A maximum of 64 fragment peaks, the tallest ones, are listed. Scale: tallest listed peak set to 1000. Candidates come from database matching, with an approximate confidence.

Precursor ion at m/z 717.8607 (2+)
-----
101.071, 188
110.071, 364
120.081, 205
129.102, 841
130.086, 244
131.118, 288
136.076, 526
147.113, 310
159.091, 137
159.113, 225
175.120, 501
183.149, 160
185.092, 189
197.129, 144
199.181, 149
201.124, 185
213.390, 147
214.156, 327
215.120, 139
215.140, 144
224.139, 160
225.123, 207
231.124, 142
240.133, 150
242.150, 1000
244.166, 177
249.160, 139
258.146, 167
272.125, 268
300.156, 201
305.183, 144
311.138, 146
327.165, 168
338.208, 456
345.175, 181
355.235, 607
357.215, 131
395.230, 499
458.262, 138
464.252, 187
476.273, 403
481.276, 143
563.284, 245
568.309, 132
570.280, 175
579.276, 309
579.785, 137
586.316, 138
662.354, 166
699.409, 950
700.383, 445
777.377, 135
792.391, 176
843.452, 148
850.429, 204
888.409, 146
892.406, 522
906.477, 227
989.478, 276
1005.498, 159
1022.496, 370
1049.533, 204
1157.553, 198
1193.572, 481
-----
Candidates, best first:
1. IQSTIN[Deamidated]DVWTEK (0.99)
Chemical formula: C63H99N15O23
Monoisotopic mass: 1433.7038 Da
Matched intensity: 31%
Cleavages seen: 7 of 11
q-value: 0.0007
Residues whose order the peaks leave open: I1-Q2, S3-T4, W9-E11
Peak labels:
242.150,b2
129.102,y1-H2O
892.406,y7
1193.572,y10
214.156,a2
147.113,y1
563.284,y4
130.086,y1-NH3
225.123,b2-NH3
101.071,imm(Q)
258.146,y2-H2O
662.354,y5
224.139,b2-H2O
1005.498,y8
159.091,imm(W)
777.377,y6

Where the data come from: Derived from Maribacter sp. MAR_2009_72. The sample: strain: MAR_2009_72 (DSM 29384); material: cells; medium: HaHa_100V with 0.3 g/L casamino acids; treatment: galactose; dose: 2 g/L; time: harvest at OD600 0.25. Protease: trypsin. MS/MS on Q Exactive HF, fragmentation by HCD.